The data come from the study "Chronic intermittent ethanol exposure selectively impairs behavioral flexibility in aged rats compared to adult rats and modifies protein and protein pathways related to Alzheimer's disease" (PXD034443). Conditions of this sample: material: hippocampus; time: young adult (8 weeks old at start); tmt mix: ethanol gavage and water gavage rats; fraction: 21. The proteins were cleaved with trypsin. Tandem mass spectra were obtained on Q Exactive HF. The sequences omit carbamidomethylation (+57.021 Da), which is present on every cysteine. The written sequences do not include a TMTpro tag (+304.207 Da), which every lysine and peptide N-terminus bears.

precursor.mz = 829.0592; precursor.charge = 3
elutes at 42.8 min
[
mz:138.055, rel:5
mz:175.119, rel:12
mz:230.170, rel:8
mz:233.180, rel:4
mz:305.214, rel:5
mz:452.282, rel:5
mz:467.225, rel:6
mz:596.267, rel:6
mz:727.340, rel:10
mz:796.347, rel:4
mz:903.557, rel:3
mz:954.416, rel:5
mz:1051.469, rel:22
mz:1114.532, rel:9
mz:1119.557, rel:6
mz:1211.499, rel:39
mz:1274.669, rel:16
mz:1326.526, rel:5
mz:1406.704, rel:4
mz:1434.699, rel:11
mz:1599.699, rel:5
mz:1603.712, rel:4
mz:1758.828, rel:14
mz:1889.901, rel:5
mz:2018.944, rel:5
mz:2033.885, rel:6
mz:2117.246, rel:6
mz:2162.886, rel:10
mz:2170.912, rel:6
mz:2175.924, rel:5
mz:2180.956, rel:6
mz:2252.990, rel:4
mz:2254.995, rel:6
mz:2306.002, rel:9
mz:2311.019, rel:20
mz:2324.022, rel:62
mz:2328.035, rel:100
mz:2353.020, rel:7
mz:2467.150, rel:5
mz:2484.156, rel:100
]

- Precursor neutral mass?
  Neutral mass: 2484.156 Da; formula: (m/z − 1.00728) × 3.

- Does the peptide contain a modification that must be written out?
  Yes. The peptide carries the following: deamidation on N3.

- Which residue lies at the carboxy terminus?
  Arginine, symbol R.

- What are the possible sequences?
  FCN[+0.9840]KDCPGTAEEYER 0.99

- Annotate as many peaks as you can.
  y10 (1211.499); y9 (1051.469); b5 (1274.669); y12 (1758.828); y1 (175.119); b6 (1434.699); b3 (727.340); y14 (2033.885); y4 (596.267); y3 (467.225); y11 (1326.526); y8 (954.416); b1 (452.282); b11 (1889.901); b12 (2018.944); tag ion (305.214); a6 (1406.704); y6 (796.347)

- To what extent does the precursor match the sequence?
  Computed m/z 829.0588, giving +0.4 ppm error.

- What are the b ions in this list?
  b1, b3, b5, b6, b11 and b12.

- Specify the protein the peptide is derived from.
  Cytoplasmic FMR1-interacting protein (Cyfip2, A0A0G2JT63), residues 422 to 436.

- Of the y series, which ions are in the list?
  y1, y3, y4, y6, y8, y9, y10, y11, y12 and y14.